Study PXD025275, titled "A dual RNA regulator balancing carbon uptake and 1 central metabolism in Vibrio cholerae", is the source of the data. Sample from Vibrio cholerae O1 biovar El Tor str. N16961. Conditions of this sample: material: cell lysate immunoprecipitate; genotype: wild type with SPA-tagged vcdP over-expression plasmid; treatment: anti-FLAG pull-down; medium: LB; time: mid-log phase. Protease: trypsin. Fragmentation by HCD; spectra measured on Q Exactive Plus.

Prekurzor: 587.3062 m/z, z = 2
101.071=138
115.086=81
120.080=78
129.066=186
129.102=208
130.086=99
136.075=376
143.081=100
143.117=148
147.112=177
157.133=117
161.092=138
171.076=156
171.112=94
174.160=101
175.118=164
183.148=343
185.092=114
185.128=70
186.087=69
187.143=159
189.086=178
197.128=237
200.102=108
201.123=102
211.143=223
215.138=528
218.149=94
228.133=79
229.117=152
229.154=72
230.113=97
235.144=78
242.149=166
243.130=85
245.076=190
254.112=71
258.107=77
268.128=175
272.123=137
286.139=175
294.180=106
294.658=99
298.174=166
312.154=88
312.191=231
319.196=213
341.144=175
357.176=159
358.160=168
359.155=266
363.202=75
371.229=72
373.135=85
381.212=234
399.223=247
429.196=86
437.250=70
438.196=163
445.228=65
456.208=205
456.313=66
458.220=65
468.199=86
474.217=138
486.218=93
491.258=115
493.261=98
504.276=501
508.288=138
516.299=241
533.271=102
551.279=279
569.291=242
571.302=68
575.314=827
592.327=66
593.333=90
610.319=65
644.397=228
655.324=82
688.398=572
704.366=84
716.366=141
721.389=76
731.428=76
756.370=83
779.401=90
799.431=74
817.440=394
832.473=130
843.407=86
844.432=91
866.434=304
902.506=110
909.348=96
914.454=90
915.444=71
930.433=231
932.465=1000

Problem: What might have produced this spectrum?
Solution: AGIDELAGQTAK (probable)

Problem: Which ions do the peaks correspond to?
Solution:
y1 147.112
y2 218.149
y3 319.196
y5 504.276
y6 575.314
y7 688.398
y8 817.440
y9 932.465
b2 129.066
b3 242.149
b4 357.176
b5 486.218
y1-H2O 129.102
y1-NH3 130.086
y2-NH3 201.123
y8-H2O 799.431
y9-H2O 914.454
y9-NH3 915.444
y9-NH3 2+ 458.220
a2 101.071
int GID 286.139
int IDE 358.160
int DELA 429.196